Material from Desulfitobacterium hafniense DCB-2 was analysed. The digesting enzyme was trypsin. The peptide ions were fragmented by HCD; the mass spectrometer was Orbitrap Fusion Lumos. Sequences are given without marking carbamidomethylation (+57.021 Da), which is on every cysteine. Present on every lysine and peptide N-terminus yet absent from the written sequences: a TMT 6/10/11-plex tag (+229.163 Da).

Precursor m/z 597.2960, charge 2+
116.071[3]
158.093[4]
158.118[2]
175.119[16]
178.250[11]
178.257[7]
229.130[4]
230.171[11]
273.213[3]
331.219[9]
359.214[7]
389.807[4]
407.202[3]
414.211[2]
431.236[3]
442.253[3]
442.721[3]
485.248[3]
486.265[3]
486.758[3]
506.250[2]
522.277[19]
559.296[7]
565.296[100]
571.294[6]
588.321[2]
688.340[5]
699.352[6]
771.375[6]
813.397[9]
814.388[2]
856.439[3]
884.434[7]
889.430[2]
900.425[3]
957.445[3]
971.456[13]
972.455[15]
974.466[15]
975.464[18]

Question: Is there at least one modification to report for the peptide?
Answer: Yes. Modification(s): oxidation on M2.

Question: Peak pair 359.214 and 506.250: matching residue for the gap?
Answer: Delta = 147.036; match: methionine (M) with oxidation (residue mass 147.035).

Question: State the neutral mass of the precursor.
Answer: The m/z less the proton mass (1.00728), all multiplied by 2, is 1192.577 Da.

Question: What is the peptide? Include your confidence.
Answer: EM[+15.9949]EQNAAR - 99%

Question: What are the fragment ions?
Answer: y1-NH3 158.093 | y1 175.119 | y2-NH3 229.130 | whole tag 230.171 | a1 331.219 | b1 359.214 | y4-NH3 414.211 | y4 431.236 | b2-CH4SO 442.253 | b2 506.250 | y5 559.296 | prec-CH4SO++ 565.296 | b3-CH4SO 571.294 | y6 688.340 | b4-CH4SO 699.352 | y7-CH4SO 771.375 | b5-CH4SO 813.397 | b6-CH4SO 884.434

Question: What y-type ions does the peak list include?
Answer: y1, y4, y5 and y6.

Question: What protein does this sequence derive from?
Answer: UPF0145 protein Dhaf_3855 (Dhaf_3855, B8FS83), residues 64 to 71.

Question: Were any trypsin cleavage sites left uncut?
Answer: The peptide contains none.

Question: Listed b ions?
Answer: b1 and b2.